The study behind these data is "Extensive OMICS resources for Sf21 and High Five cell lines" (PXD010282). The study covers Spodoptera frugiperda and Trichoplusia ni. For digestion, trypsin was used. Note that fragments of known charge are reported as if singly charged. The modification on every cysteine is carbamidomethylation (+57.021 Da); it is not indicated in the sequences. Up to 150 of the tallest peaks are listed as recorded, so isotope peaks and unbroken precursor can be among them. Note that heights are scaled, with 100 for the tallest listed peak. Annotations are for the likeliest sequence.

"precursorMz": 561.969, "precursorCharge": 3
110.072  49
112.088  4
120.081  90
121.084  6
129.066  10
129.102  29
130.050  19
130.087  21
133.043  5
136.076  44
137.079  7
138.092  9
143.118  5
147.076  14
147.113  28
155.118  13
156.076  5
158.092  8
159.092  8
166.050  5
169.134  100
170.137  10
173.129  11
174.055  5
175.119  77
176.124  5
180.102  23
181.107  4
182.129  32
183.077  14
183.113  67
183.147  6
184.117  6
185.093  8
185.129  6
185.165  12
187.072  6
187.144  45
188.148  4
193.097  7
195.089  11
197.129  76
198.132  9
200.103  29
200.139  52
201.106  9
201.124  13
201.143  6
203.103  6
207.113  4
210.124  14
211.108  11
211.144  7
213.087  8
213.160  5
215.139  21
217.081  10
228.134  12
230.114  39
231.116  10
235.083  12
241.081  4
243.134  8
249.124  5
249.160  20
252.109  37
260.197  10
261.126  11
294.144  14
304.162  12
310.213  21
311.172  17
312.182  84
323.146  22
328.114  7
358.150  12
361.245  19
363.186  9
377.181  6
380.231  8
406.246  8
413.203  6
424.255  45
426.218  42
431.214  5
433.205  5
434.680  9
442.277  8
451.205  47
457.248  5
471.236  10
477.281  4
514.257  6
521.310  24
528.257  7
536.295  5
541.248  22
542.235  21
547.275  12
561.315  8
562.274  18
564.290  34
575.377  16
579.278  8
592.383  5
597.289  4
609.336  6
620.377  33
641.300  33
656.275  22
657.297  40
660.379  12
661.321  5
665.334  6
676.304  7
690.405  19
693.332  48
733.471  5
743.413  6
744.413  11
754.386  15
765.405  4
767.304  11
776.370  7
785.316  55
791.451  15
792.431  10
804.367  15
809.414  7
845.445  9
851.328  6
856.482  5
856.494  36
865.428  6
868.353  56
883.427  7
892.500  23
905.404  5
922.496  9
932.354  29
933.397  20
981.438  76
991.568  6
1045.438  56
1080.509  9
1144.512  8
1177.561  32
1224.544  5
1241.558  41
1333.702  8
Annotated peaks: y1 at 147.113; y2 at 260.197; y3 at 361.245; y5 at 575.377; y6 at 690.405; y7 at 791.451; y8 at 892.500; y9 at 991.568; b2 at 252.109; b3 at 323.146; b4 at 451.205; b5 at 564.290; b6 at 693.332; y1-H2O at 129.102; y1-NH3 at 130.087; b2-NH3 at 235.083; b6-NH3 at 676.304; a5 at 536.295; a6 at 665.334; immonium H at 110.072
Call: NHAQLEVTTDTLTLK [very high]
Modified residues: none
Theoretical neutral mass: 1682.8839 Da
Intensity explained: 16%
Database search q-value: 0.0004
Source protein: SFRICE_000217 (SFRICE_000217, A0A2H1V4S3)
Protein positions: 41-55
Stretches of unproven order: N1-H2, T11-L12